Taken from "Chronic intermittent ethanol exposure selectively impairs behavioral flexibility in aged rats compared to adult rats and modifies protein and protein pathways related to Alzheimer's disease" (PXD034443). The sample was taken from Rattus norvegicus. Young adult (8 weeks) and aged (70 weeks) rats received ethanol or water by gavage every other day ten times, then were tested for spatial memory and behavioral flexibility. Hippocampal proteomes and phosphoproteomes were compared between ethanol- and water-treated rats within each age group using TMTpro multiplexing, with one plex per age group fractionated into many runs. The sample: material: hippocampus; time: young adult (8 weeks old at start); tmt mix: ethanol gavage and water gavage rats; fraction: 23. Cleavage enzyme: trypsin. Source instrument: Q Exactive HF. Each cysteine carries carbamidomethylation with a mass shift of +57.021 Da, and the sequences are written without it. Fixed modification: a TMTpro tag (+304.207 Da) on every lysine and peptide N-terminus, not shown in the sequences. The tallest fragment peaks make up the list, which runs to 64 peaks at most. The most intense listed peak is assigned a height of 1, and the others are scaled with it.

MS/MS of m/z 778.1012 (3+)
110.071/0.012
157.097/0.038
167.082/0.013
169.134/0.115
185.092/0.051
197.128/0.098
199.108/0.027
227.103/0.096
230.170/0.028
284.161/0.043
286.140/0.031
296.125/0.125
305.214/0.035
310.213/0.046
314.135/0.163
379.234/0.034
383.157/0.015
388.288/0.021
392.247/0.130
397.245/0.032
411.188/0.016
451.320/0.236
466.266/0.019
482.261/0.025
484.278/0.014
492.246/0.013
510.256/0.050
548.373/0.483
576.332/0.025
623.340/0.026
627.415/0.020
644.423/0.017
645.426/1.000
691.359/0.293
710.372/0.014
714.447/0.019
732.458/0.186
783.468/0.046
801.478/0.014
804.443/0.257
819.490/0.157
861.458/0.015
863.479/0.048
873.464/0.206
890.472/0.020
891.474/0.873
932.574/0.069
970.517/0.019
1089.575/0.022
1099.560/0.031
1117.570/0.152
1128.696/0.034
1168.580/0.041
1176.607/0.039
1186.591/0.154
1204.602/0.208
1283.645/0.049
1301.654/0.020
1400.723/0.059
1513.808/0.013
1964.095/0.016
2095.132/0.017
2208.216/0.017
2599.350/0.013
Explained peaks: 645.426: y3, 891.474: b6, 548.373: y2, 691.359: b4, 804.443: b5, 451.320: y1, 1204.602: b9, 873.464: b6-18, 732.458: y4, 314.135: internal-SPE, 819.490: y5, 1186.591: b9-18, 1117.570: b8, 392.247: b1, 296.125: internal-SPE-18, 169.134: internal-PV-28, 197.128: internal-PV, 227.103: internal-PE, 932.574: y6, 1400.723: b11, 185.092: internal-PS, 510.256: internal-PESPV, 1283.645: b10-18, 863.479: a6, 310.213: internal-PVL, 284.161: internal-SPV, 1176.607: a9, 157.097: internal-PS-28, 305.214: whole tag, 1128.696: y8, 397.245: internal-SPVL, 1099.560: b8-18, 199.108: internal-PE-28, 623.340: internal-PESPVL, 576.332: b3, 1089.575: a8, 627.415: y3-18, 1301.654: b10, 970.517: b7-18, 714.447: y4-18, 411.188: internal-PESP, 801.478: y5-18, 484.278: internal-PVLSS, 167.082: internal-PS-18, 1513.808: b12
Best hit: SPSDLSPESPVLSSPPK, 0.99
Modified residues: only the fixed ones | Molecular formula: C91[13C]14H172N20[15N]4O34 | Theoretical neutral mass: 2331.2819 Da | Mass error: -0.1 ppm | Matched intensity: 93% | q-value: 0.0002 | Protein match: Stathmin-3 (Stmn3, Q9JHU6) | Residues: 60-76 | Protein's organism: Rattus norvegicus | Neutral mass: 2331.282 Da | Residues the ladder does not order: P2-S3, P7-E8